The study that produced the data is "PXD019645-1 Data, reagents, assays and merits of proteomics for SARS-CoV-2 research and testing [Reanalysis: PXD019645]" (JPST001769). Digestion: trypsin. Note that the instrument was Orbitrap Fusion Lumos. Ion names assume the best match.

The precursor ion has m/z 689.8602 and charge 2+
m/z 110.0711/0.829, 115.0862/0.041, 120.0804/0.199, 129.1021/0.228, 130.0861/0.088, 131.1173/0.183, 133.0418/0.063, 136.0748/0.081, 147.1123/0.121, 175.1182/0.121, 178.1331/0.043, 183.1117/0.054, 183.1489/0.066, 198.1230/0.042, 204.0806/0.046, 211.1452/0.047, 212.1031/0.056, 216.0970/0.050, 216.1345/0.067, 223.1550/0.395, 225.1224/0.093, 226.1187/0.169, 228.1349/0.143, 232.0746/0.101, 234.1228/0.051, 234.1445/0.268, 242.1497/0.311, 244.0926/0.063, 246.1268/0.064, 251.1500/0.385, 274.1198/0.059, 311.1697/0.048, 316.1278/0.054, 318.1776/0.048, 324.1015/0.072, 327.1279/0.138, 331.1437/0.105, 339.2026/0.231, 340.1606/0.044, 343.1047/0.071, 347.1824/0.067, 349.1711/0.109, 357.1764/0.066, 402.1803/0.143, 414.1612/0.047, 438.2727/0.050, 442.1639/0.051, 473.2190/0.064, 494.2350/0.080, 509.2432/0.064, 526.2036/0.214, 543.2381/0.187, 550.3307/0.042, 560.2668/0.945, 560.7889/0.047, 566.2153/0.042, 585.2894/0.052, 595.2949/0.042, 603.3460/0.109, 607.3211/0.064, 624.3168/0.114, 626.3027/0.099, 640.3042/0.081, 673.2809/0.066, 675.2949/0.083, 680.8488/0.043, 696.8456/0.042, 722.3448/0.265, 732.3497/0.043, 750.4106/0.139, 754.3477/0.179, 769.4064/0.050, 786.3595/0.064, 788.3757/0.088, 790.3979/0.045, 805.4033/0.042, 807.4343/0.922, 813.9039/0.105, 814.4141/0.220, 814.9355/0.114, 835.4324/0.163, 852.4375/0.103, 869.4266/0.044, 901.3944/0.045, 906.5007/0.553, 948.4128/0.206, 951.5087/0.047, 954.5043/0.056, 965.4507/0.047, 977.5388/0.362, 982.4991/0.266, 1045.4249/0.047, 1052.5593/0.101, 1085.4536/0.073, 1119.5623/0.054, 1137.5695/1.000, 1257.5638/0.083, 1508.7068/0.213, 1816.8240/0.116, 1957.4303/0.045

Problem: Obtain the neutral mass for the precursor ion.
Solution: Applying (m/z − 1.00728) × 2 yields 1377.706 Da.

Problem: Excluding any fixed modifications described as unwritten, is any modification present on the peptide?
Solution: Yes. To be listed: carbamidomethylation on C3.

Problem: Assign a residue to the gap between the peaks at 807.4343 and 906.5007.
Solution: That is a gap of 99.0664, so it matches valine (V) (residue mass 99.0684).

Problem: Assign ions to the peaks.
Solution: immonium F 120.0804, immonium C(cam) 133.0418, y1 175.1182, b2-NH3 225.1224, internal AVG 228.1349, b2 242.1497, internal C[Carbamidomethyl]AV 331.1437, b3 402.1803, b4 473.2190, y5 603.3460, y11-H2O²⁺ 624.3168, precursor-H2O²⁺ 680.8488, y6 750.4106, y7 807.4343, y8 906.5007, y9 977.5388, y10-H2O 1119.5623, y10 1137.5695

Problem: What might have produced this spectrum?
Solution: LQC[Carbamidomethyl]AVGFSIVER
Probability: 99%

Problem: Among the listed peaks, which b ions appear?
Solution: b2, b3 and b4.

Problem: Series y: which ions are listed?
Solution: y1, y5, y6, y7, y8, y9 and y10.